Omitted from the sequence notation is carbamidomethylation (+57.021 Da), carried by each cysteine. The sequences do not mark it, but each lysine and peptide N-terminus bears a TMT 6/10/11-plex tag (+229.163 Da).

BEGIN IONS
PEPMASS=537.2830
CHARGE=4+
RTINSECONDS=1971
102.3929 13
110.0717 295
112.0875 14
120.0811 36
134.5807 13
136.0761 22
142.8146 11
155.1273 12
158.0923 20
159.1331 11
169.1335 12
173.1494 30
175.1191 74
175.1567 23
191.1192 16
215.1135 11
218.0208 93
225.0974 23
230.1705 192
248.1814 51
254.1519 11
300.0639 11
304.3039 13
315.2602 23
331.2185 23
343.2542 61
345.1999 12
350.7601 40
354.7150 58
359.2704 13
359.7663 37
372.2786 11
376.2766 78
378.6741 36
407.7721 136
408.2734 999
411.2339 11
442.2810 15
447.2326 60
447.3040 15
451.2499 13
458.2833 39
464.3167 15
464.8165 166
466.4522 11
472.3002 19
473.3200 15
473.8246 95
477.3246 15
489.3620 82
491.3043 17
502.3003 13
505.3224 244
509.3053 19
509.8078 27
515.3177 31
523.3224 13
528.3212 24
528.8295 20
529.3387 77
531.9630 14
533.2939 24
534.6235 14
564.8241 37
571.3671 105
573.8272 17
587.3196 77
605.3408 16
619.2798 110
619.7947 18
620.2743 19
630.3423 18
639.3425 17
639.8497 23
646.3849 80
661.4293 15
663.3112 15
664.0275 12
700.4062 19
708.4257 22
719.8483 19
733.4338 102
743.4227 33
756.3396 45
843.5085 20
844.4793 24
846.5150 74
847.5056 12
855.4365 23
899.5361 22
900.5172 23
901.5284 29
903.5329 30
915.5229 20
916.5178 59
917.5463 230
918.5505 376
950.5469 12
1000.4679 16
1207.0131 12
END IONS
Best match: DLIHLSHTMLHGDGTNR [99%]
PTMs: only the fixed ones; Calculated monoisotopic mass: 2145.0952 Da; Mass error: +3.6 ppm; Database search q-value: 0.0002; From protein: Carnitine O-palmitoyltransferase 2, mitochondrial (Cpt2, P18886); Taxon: Rattus norvegicus; Precursor neutral mass: 2145.103 Da; Stretches of unproven order: H7-T8, G12-D13, G14-N16
Marked peaks:
| m/z | ion |
|---|---|
| 110.0717 | imm. H |
| 230.1705 | tag ion |
| 619.2798 | y6 |
| 571.3671 | b3 |
| 175.1191 | y1 |
| 447.2326 | y4 |
| 354.7150 | b4++ |
| 756.3396 | y7 |
| 458.2833 | b2 |
| 564.8241 | b8-H2O++ |
| 378.6741 | y7++ |
| 639.8497 | b9++ isotope |
| 708.4257 | b4 |
| 158.0923 | y1-NH3 |
| 719.8483 | y13++ |
| 619.7947 | y11++ |
| 630.3423 | b9-H2O++ |
| 639.3425 | b9++ |
| 573.8272 | b8++ |
| 1000.4679 | y9 |
| 663.3112 | y12++ |
| 112.0875 | imm. R-NH3 |
| 345.1999 | b1 |
| 215.1135 | y4-H2O++ |

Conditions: The sample was obtained from Rattus norvegicus. Peptides were generated by digestion with trypsin. Spectra were acquired by HCD fragmentation; the instrument was Q Exactive HF.